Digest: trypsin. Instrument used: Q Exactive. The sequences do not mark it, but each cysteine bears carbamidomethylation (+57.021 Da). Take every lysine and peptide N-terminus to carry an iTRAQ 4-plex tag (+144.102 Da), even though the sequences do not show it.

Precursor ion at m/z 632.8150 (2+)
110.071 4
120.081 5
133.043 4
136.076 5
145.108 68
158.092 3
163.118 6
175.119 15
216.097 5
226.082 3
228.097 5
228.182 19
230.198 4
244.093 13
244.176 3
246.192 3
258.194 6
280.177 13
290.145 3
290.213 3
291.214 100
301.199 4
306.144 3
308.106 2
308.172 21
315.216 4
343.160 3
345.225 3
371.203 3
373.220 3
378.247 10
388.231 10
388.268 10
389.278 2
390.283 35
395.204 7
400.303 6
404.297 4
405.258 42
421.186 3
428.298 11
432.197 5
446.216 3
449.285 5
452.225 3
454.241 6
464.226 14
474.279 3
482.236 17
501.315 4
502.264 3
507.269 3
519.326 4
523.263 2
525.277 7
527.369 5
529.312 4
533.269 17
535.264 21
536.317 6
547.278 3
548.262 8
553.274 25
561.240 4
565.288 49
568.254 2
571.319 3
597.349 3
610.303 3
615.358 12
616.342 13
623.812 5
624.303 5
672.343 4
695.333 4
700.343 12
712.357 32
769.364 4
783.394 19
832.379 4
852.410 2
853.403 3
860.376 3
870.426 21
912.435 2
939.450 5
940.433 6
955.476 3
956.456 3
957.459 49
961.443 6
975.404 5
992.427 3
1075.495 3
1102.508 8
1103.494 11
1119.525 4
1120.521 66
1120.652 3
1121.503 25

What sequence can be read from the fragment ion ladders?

Precursor m/z 632.8150, charge 2+, neutral mass 1263.615 Da.

y-ion series, C-terminus onward, starting at 19.018 (water plus a proton):
y1 291.214: +272.196 = K(+144.10)
y2 405.258: +114.044 = N
y3 565.288: +160.030 = C(+57.02)
y4 712.357: +147.069 = F
y5 783.394: +71.037 = A
y6 870.426: +87.032 = S
y7 957.459: +87.033 = S
Final y -> MH+: 307.16 = Y with the terminal +144.10

Here is the b series, read from the N-terminus and starting from a proton (1.007):
b1 308.172: +307.165 = Y with the terminal +144.10
b2 395.204: +87.032 = S
b3 482.236: +87.032 = S
b4 553.274: +71.038 = A
b5 700.343: +147.069 = F
b6 860.376: +160.033 = C(+57.02)
Remaining mass between the last b ion and MH+ - H2O: 386.24 = a gap (could be K(+144.10) + N, in either order)

The peptide YSSAFCNK is the match, with a theoretical mass of 1263.616 Da.

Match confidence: 0.99
Explained peaks: Imm-F = 120.081; Imm-C(cam) = 133.043; Imm-Y = 136.076; whole tag = 145.108; a1 = 280.177; y1 = 291.214; internal SAF = 306.144; internal FC = 308.106; b1 = 308.172; y2-NH3 = 388.231; b2 = 395.204; y2 = 405.258; a3 = 454.241; b3-H2O = 464.226; b3 = 482.236; a4 = 525.277; b4-H2O = 535.264; y3-H2O = 547.278; y3-NH3 = 548.262; b4 = 553.274; y3 = 565.288; prec-H2O++ = 623.812; prec-NH3++ = 624.303; a5 = 672.343; y4-NH3 = 695.333; b5 = 700.343; y4 = 712.357; y5 = 783.394; a6 = 832.379; y6-H2O = 852.410; y6-NH3 = 853.403; b6 = 860.376; y6 = 870.426; y7-H2O = 939.450; y7-NH3 = 940.433; y7 = 957.459